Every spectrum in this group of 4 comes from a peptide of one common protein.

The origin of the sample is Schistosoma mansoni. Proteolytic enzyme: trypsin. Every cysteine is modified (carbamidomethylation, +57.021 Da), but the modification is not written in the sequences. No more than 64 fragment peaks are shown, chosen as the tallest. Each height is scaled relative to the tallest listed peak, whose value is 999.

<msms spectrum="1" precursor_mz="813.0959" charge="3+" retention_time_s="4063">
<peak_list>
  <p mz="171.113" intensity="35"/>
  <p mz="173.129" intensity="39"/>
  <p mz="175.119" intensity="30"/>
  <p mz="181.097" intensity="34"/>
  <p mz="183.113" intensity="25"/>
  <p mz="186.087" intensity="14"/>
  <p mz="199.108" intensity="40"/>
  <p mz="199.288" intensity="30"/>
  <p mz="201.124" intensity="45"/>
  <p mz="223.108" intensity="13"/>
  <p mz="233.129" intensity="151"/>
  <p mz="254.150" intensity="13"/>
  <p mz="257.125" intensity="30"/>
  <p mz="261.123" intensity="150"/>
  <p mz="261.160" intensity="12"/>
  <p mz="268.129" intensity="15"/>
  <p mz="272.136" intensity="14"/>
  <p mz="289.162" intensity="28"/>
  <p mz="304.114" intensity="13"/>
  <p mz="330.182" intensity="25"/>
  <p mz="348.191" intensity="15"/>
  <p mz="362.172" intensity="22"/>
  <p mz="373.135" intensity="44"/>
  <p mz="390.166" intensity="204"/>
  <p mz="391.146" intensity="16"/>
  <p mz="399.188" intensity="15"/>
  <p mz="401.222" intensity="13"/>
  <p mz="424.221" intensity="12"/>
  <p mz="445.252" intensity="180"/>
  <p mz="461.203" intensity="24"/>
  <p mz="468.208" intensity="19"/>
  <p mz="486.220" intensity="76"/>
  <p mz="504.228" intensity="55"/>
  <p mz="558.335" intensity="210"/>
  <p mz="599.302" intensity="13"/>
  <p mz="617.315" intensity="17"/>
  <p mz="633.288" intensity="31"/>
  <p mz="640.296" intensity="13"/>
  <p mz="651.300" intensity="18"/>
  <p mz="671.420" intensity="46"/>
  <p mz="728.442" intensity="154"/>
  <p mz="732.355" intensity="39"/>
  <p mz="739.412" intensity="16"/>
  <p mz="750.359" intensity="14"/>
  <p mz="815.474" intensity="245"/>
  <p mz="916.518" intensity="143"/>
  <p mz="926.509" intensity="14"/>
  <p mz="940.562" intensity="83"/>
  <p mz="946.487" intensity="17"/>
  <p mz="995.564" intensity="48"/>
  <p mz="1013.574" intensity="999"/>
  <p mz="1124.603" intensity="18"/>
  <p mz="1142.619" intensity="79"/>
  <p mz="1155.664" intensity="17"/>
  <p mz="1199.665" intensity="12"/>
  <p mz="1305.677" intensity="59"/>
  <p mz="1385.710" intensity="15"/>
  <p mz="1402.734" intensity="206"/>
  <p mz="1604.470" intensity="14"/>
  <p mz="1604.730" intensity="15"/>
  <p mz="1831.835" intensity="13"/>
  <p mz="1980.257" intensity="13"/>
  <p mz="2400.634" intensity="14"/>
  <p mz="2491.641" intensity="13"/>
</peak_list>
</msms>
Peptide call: ISSDTIFVTAPYEPTSGIIGVNR (very high)
Peak assignments: 171.113 int GI; 173.129 a2; 175.119 y1; 181.097 int PT-H2O; 183.113 b2-H2O; 199.108 int PT; 201.124 b2; 233.129 int PY-CO; 261.123 int PY; 261.160 int IF; 272.136 y2-NH3; 289.162 y2; 304.114 int SDT; 330.182 int FVT-H2O; 348.191 int FVT; 390.166 int PYE; 391.146 int SSDT; 445.252 y4; 461.203 int APYE; 486.220 b5-H2O; 504.228 b5; 558.335 y5; 599.302 b6-H2O; 617.315 b6; 671.420 y6; 728.442 y7; 815.474 y8; 916.518 y9; 946.487 b9-H2O; 995.564 y10-H2O; 1013.574 y10; 1124.603 y11-H2O; 1142.619 y11; 1305.677 y12; 1385.710 y13-NH3; 1402.734 y13

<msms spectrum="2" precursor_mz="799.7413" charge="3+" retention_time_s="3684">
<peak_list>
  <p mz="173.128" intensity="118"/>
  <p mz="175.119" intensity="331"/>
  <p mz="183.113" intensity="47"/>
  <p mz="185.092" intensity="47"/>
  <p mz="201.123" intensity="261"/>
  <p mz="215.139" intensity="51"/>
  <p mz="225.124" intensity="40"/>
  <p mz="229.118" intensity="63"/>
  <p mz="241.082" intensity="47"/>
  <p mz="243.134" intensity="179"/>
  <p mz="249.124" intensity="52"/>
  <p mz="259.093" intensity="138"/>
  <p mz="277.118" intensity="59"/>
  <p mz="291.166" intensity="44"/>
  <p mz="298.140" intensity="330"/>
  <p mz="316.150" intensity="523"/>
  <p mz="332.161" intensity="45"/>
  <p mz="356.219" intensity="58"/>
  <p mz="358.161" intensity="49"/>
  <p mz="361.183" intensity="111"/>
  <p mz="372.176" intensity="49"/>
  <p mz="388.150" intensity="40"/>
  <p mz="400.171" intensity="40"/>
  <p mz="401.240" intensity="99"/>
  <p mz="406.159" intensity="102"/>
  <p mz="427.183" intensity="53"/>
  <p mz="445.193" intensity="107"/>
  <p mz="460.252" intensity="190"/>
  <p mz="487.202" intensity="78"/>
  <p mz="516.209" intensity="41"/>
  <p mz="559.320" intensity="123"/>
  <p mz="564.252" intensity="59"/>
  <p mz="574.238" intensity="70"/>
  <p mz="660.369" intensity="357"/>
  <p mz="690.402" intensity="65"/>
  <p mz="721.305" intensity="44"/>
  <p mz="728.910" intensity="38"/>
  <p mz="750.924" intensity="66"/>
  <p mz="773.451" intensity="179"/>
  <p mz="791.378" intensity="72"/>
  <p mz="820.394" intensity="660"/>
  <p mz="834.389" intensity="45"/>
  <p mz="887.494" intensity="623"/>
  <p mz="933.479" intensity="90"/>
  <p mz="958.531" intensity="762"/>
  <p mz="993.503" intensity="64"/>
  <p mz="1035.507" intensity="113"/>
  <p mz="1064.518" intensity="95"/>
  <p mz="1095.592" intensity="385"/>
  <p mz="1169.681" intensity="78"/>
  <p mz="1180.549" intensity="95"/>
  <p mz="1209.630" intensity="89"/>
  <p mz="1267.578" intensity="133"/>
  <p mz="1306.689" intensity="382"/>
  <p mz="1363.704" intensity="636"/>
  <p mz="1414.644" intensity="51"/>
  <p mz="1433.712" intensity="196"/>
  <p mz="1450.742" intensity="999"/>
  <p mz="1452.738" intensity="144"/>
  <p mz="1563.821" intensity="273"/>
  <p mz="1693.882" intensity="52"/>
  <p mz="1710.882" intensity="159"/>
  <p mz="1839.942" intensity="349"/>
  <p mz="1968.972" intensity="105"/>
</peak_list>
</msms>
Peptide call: LSDLEEFISGPNHANITVVADR (very high)
Peak assignments: 173.128 a2; 175.119 y1; 183.113 b2-H2O; 201.123 b2; 215.139 int IT; 225.124 int LE-H2O; 229.118 int DL; 241.082 int EE-H2O; 243.134 int LE; 249.124 int EF-CO; 259.093 int EE; 277.118 int EF; 298.140 b3-H2O; 316.150 b3; 358.161 int DLE; 361.183 y3; 372.176 int LEE; 388.150 int EEF-H2O; 406.159 int EEF; 445.193 int SDLE; 460.252 y4; 487.202 int DLEE; 559.320 y5; 660.369 y6; 773.451 y7; 834.389 b7; 887.494 y8; 958.531 y9; 1095.592 y10; 1209.630 y11; 1306.689 y12; 1363.704 y13; 1433.712 y14-NH3; 1450.742 y14; 1563.821 y15; 1710.882 y16; 1839.942 y17; 1968.972 y18
Likely interfering peptide: SPFSDMLPGSEFQR (2+, m/z 799.37): 185.092 b2; 332.161 b3; 820.394 y7; 933.479 y8; 1064.518 y9

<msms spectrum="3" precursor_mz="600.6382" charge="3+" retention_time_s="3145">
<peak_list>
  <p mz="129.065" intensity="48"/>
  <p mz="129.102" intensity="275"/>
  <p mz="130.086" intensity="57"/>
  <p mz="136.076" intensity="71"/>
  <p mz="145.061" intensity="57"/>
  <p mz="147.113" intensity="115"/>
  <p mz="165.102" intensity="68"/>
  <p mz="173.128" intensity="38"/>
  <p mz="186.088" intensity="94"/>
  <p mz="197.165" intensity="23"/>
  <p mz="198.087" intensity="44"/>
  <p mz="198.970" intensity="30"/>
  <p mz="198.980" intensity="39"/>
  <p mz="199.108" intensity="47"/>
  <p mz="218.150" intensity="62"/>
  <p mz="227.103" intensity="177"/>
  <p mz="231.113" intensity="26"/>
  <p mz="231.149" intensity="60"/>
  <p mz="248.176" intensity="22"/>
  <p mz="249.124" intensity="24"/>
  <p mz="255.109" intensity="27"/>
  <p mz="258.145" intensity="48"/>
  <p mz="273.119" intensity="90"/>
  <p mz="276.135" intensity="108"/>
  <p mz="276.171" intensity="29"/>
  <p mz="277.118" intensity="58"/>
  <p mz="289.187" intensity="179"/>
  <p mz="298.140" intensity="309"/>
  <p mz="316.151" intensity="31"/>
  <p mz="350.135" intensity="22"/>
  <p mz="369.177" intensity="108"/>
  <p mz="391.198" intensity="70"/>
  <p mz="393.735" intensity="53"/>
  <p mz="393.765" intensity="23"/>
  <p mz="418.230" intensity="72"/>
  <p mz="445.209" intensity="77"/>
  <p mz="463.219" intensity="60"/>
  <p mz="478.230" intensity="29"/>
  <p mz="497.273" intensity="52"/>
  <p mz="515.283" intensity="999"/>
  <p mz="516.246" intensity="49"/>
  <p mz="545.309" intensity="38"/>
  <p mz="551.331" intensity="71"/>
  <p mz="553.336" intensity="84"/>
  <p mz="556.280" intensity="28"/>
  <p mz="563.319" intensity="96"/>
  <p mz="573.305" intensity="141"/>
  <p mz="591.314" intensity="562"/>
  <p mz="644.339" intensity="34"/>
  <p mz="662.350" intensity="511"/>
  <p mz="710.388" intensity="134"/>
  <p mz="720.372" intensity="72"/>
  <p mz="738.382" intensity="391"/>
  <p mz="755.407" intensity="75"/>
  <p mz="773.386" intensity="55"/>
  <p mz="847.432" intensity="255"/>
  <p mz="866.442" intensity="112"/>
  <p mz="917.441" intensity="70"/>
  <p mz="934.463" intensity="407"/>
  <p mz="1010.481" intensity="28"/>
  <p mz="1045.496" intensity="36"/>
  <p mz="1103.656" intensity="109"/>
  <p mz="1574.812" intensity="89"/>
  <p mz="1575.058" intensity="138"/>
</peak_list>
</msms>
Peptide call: KFDSLFQSGQFPEAAK (very high)
Peak assignments: 129.102 y1-H2O; 130.086 y1-NH3; 145.061 int SG; 147.113 y1; 186.088 int GQ; 199.108 int PE-CO; 218.150 y2; 227.103 int PE; 248.176 a2; 255.109 int QSG-H2O; 258.145 y5²⁺; 273.119 int QSG; 276.135 int FQ; 276.171 b2; 289.187 y3; 298.140 int PEA; 316.151 int DSL; 350.135 int FDS; 369.177 int PEAA; 391.198 b3; 418.230 y4; 445.209 int FPEA; 463.219 int FDSL; 478.230 b4; 497.273 y5-H2O; 515.283 y5; 563.319 a5; 573.305 b5-H2O; 591.314 b5; 644.339 y6-H2O; 662.350 y6; 710.388 a6; 720.372 b6-H2O; 738.382 b6; 773.386 y7-NH3; 847.432 y8; 866.442 b7; 917.441 y9-NH3; 934.463 y9; 1045.496 y10-NH3

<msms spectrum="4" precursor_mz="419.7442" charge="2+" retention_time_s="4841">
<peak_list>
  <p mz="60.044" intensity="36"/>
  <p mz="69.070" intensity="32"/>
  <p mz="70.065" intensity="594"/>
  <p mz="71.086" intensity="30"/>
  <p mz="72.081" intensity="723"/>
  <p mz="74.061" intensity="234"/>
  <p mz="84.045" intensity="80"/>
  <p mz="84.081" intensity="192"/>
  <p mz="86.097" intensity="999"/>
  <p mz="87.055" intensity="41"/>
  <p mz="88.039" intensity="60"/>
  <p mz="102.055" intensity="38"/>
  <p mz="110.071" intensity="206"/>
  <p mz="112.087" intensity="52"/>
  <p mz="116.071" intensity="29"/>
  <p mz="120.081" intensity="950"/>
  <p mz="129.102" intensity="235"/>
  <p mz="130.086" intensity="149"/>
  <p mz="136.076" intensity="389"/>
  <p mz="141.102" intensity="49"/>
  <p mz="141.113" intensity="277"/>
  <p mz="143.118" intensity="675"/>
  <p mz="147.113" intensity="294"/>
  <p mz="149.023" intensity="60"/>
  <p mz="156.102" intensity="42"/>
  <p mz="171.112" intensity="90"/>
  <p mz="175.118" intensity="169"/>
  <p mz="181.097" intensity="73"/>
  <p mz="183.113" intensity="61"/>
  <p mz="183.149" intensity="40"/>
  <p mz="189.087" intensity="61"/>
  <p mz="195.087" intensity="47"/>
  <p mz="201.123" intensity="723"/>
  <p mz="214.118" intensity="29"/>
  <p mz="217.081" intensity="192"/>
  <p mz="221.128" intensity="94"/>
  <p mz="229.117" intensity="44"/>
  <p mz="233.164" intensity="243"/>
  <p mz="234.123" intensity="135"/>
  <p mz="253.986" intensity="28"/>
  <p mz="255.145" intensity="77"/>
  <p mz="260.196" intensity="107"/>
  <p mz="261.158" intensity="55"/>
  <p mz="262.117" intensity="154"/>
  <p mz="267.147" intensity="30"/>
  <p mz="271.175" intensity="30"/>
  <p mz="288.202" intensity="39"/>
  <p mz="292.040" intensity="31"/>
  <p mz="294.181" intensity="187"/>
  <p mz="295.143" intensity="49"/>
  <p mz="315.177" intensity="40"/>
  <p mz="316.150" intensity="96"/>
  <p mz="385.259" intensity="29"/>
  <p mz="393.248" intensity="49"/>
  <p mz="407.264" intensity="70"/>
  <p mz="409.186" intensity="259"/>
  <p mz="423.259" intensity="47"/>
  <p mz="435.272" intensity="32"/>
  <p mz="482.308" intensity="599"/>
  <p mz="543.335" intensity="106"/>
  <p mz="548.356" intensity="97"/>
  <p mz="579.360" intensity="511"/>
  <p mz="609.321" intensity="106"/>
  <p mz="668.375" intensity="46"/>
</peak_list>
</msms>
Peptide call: AVNFFIK (high)
Peak assignments: 72.081 immonium V; 84.081 immonium K-NH3; 86.097 immonium L/I; 87.055 immonium N; 120.081 immonium F; 129.102 y1-H2O; 130.086 y1-NH3; 143.118 a2; 147.113 y1; 171.112 b2; 260.196 y2; 267.147 b3-H2O; 407.264 y3; 409.186 int NFF; 668.375 y5

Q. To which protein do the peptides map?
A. Clathrin heavy chain (A0A3Q0KQD5).